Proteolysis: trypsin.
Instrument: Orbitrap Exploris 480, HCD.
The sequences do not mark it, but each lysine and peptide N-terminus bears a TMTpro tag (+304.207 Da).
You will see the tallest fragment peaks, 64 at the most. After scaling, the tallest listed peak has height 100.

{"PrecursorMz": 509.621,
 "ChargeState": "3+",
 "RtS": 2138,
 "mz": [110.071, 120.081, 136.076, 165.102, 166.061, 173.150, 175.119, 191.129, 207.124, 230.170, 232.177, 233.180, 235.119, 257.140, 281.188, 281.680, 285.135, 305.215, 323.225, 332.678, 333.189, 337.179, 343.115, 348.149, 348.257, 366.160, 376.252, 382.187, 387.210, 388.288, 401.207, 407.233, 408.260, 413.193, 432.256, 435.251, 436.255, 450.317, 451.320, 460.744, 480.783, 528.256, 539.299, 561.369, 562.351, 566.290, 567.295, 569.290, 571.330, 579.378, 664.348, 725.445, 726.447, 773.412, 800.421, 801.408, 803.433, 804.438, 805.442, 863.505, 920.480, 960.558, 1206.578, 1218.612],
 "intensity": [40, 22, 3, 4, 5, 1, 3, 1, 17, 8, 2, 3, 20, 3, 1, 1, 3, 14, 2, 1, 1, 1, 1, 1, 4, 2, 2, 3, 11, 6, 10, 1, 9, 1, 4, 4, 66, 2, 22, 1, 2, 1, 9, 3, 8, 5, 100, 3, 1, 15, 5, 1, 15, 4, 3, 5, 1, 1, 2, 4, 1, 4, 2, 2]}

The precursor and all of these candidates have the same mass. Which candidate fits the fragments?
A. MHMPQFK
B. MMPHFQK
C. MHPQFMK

B - MMPHFQK. b and y ions matched to peaks: 5 for A, 12 for B and 2 for C.

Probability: 99%
Annotation: 567.295 b2 | 436.255 b1 | 110.071 immonium H | 451.320 y1 | 120.081 immonium F | 235.119 int. PH | 207.124 int. PH-CO | 726.447 y3 | 579.378 y2 | 305.215 intact tag | 401.207 b4++ | 408.260 a1 | 539.299 a2 | 562.351 y2-NH3 | 801.408 b4 | 664.348 b3 | 863.505 y4 | 960.558 y5 | 773.412 a4 | 432.256 y4++ | 285.135 int. HF | 382.187 int. PHF | 257.140 int. HF-CO | 561.369 y2-H2O | 480.783 y5++ | 366.160 int. MPH | 281.680 y2-NH3++ | 413.193 int. HFQ